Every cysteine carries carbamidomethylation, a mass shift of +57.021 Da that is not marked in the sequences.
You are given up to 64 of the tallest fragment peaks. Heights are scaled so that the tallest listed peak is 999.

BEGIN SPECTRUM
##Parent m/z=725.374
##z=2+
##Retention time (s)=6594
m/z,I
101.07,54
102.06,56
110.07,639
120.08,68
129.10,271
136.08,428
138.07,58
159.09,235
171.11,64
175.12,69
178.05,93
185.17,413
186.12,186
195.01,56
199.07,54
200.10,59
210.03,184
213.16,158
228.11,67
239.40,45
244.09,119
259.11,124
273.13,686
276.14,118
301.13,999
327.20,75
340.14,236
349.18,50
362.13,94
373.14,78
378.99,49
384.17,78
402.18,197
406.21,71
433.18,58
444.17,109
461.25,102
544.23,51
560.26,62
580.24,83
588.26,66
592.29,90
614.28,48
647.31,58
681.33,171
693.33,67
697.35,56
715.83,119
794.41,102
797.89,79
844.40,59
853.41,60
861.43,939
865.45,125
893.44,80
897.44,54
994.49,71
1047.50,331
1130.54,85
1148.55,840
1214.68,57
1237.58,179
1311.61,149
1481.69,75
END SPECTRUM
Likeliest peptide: IVNEEALGYGKWA
Confidence: 98%
Alternatives: n/a
Modified residues: none
Formula: C67H100N16O20
Theoretical neutral mass: 1448.7300 Da
Bonds covered: 8 of 12
Termini: one end was not made by the enzyme
Order not fixed by the main ion series: I1-V2, G8-Y9, G10-K11, W12-A13
Annotated peaks:
  136.08 immonium Y
  185.17 a2
  159.09 immonium W
  1237.58 y11
  681.33 y6
  213.16 b2
  865.45 y8
  276.14 y2
  444.17 int(NEEA)
  461.25 y4
  794.41 y7
  373.14 int(NEE)
  327.20 b3
  994.49 y9
  102.06 immonium E

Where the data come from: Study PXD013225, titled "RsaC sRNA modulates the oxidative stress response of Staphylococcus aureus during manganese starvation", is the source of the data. Sample origin: Staphylococcus aureus. Recorded for this sample: material: cytoplasmic proteins; method: label-free nanoLC-MS/MS. The protease used was trypsin.